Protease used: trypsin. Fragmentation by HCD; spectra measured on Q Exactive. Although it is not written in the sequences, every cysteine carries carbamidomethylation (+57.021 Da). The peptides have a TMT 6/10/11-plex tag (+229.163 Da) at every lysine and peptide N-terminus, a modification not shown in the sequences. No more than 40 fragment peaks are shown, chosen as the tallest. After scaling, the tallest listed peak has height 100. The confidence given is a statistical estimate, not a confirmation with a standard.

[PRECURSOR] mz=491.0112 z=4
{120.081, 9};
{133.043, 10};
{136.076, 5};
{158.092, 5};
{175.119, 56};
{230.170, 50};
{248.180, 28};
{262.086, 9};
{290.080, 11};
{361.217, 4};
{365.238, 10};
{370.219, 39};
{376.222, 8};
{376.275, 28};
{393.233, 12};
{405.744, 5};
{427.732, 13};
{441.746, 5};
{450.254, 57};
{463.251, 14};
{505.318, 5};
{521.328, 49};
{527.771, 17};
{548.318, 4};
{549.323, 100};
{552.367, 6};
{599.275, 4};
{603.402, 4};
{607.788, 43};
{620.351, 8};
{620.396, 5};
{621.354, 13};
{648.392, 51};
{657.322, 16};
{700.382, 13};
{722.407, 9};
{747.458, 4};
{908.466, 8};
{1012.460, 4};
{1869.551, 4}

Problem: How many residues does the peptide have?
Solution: The peptide has 15 residues.

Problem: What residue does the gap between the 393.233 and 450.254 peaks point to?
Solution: Delta = 57.021; match: glycine (G) (residue mass 57.021).

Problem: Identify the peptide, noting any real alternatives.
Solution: YGVVVCEADTGRIHR
Match confidence: 99%

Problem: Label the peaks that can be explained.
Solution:
133.043: Imm-C(cam)
136.076: Imm-Y
158.092: y1-NH3
175.119: y1
230.170: cleaved tag
262.086: int CE-CO
290.080: int CE
361.217: y6-H2O++
365.238: a1
370.219: y6++
393.233: b1
427.732: y7++
450.254: b2
463.251: y8++
521.328: a3
527.771: y9++
549.323: b3
599.275: y10-NH3++
607.788: y10++
620.396: a4
621.354: y5-NH3
648.392: b4
657.322: y11++
722.407: y6-NH3
747.458: b5
908.466: y8-NH3

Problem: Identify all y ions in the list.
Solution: y1, y6, y7, y8, y9, y10 and y11.

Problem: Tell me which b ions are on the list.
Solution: b1, b2, b3, b4 and b5.

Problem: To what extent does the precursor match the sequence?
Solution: Calc. m/z 491.0111, error +0.3 ppm.